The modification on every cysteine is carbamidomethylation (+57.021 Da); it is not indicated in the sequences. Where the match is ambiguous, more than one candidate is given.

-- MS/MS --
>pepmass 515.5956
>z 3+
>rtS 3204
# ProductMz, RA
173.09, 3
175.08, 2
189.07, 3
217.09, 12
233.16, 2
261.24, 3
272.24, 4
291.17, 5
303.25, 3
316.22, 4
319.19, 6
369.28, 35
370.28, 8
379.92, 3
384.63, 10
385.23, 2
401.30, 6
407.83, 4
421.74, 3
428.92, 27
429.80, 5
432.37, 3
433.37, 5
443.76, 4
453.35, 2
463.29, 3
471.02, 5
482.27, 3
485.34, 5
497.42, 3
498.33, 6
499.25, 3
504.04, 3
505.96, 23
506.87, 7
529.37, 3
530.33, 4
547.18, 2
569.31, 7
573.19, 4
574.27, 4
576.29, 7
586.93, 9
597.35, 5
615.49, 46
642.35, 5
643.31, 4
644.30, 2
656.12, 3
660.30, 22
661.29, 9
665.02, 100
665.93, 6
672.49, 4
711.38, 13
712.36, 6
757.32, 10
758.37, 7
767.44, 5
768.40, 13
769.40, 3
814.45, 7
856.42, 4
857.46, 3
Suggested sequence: SEVGMTHNILTNTK, probability 99%
PTMs: none
Elemental formula: C64H109N19O23S
Precursor error: -1.0 ppm
Matched intensity: 39%
Precursor neutral mass: 1543.765 Da
Matched peaks: 189.07 [a2], 217.09 [b2], 316.22 [b3], 428.92 [b8^2], 463.29 [y4], 576.29 [y5], 586.93 [y10^2], 615.49 [y11^2], 665.02 [y12^2], 856.42 [b8]

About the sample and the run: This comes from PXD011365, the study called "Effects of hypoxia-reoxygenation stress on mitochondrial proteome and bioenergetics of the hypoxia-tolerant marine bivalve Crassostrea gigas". Species of origin: Magallana gigas. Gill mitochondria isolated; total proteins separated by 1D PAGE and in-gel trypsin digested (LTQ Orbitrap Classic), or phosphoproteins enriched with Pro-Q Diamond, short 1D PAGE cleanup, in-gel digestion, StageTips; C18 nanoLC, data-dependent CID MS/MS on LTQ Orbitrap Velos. Sample conditions: material: gill mitochondria; extract: phosphoprotein-enriched mitochondrial proteins. Digestion: trypsin. Fragmentation type: CID. Fragment tolerance: 0.5 m/z.